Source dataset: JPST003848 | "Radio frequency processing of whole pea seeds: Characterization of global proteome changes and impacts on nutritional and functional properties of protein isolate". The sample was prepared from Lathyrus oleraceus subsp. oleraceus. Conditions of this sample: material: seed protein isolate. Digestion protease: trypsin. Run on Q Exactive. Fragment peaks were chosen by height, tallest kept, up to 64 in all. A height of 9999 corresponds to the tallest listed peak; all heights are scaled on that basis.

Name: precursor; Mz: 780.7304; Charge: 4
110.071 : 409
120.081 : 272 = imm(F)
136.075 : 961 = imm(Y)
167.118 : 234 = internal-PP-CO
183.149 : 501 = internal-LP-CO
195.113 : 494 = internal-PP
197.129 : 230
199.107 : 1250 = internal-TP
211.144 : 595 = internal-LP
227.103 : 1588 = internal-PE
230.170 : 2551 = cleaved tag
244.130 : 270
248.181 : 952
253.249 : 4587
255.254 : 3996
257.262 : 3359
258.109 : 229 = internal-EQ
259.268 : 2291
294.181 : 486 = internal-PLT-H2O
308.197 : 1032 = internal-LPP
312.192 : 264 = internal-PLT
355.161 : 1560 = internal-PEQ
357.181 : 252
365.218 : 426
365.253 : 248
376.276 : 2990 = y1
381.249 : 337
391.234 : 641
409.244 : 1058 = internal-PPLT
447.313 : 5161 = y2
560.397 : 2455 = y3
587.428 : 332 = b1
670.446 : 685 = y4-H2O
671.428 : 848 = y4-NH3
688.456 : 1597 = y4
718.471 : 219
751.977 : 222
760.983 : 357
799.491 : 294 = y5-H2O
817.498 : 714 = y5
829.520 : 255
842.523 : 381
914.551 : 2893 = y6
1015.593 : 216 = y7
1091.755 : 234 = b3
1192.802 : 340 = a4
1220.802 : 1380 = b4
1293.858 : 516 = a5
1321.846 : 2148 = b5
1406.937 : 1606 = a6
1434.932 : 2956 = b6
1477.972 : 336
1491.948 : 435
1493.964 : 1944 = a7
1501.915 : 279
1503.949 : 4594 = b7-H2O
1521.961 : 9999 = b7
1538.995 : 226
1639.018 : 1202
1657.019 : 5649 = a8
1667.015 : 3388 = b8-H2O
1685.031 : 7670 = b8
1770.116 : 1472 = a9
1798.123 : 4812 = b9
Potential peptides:
- (+229.16)-K(+229.16)K(+229.16)FETLSYLPPLTPEQLAK(+229.16), probability 0.99
Chemical formula: C136[13C]16H247N27[15N]4O37
Theoretical neutral mass: 3118.8817 Da
Precursor error: +3.4 ppm
Intensity explained: 78%
Cleavages seen: 15 of 18
Measured neutral mass: 3118.892 Da
Residues whose order the peaks leave open: K2-F3, P10-L12